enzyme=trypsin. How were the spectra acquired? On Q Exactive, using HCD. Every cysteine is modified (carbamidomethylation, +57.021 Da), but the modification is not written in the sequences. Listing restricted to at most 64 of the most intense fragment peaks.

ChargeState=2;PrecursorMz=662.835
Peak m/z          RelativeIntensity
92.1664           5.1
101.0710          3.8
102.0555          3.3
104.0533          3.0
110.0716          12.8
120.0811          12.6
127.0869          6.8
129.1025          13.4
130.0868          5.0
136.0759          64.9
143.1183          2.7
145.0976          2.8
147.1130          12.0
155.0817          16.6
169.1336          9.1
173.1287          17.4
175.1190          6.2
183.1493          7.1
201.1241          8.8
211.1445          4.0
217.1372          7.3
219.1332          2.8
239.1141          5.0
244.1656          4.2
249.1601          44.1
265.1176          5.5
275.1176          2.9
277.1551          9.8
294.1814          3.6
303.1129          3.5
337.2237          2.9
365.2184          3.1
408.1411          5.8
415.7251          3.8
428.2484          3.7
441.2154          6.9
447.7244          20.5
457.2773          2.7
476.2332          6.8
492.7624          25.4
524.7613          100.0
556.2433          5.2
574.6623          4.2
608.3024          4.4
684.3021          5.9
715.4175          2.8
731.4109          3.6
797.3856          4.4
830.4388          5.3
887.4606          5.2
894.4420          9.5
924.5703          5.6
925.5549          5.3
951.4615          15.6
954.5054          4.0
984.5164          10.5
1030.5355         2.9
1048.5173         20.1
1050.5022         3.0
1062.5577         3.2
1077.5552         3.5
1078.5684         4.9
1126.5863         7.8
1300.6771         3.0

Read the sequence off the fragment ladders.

Precursor m/z = 662.835, charge = 2+, neutral mass = 1323.655 Da.

Stepping through the y ions from the C-terminus, beginning from water plus a proton (19.018):
y1 147.1130: +128.0952 = K
y2 294.1814: +147.0684 = F
y3 441.2154: +147.0340 = M(+15.99)
y4 556.2433: +115.0279 = D
y5 684.3021: +128.0588 = Q
y6 797.3856: +113.0835 = L/I
y7 894.4420: +97.0564 = P
y8 951.4615: +57.0195 = G
y9 1048.5173: +97.0558 = P
Final y -> MH+: 276.15 = a gap, perhaps L/I + Y

Sequence with mass gaps: <276.15>PGPLQDM[+15.9949]FK. Each L may be isoleucine.

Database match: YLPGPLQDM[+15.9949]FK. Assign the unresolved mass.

YL weighs 276.147, for the gap of 276.15.
Calculated mass 1323.653 Da; observed 1323.655 Da.

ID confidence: confident
Peak labels:
ion	m/z
y1 +K	147.11
y2 +F	294.18
y3 +M[+15.9949]	441.22
y4 +D	556.24
y5 +Q	684.30
y6 +L	797.39
y7 +P	894.44
y7++	447.72
y8 +G	951.46
y8++	476.23
y9 +P	1048.52
y9++	524.76
b2 +YL	277.16
y1-H2O	129.10
y1-NH3	130.09
y7-CH4SO	830.44
y7-CH4SO++	415.73
y8-CH4SO	887.46
y9-CH4SO	984.52
y9-CH4SO++	492.76
a2	249.16
internal-PG-CO	127.09
internal-PG	155.08
internal-LP-CO	183.15
internal-LP	211.14
internal-LPGP	365.22
internal-PGPLQD	608.30
imm Q	101.07
imm M	104.05
imm F	120.08
imm Y	136.08